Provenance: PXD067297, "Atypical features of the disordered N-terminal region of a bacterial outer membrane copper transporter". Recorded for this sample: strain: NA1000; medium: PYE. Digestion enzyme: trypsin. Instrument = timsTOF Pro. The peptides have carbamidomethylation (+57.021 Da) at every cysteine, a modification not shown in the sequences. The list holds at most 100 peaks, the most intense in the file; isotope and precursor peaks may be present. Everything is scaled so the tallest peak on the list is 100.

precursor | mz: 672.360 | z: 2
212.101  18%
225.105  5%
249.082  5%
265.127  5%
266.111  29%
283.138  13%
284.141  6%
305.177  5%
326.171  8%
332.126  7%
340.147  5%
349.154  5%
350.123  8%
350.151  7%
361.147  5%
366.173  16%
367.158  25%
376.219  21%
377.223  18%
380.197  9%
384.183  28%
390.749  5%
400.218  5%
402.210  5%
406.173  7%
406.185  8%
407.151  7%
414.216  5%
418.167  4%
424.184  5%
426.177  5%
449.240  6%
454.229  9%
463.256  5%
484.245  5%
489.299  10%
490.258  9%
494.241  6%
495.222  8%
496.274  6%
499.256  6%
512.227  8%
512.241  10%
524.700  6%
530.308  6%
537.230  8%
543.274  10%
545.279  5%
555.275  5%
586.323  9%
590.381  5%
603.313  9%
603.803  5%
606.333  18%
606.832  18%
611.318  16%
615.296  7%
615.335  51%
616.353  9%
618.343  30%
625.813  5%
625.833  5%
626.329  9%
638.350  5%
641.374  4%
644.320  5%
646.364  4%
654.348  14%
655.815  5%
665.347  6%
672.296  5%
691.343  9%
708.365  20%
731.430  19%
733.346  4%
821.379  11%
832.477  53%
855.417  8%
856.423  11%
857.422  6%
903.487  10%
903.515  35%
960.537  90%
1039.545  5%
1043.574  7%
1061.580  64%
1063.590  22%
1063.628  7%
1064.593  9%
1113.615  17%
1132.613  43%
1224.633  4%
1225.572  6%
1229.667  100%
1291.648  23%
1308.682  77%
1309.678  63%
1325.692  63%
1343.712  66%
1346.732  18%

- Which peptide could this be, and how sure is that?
    NPATGATIEIAASK (99%)

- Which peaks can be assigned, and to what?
  1229.667 is y13, 960.537 is y10, 1343.712 is precursor, 1061.580 is y11, 832.477 is y8, 615.335 is y13^2+, 1132.613 is y12, 903.515 is y9, 618.343 is y6, 266.111 is b3-NH3, 384.183 is b4, 367.158 is b4-NH3, 376.219 is y4, 708.365 is b8-H2O, 731.430 is y7, 606.333 is y13-H2O^2+, 606.832 is y13-H2O^2+ isotope, 212.101 is b2, 366.173 is b4-H2O, 283.138 is b3, 489.299 is y5, 512.241 is b6, 855.417 is b9, 495.222 is b6-NH3, 1043.574 is y11-H2O, 494.241 is b6-H2O, 284.141 is b3 isotope, 1039.545 is b11, 305.177 is y3, 484.245 is a6, 265.127 is b3-H2O, 424.184 is b5-NH3

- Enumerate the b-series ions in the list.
  b2, b3, b4, b6, b9 and b11.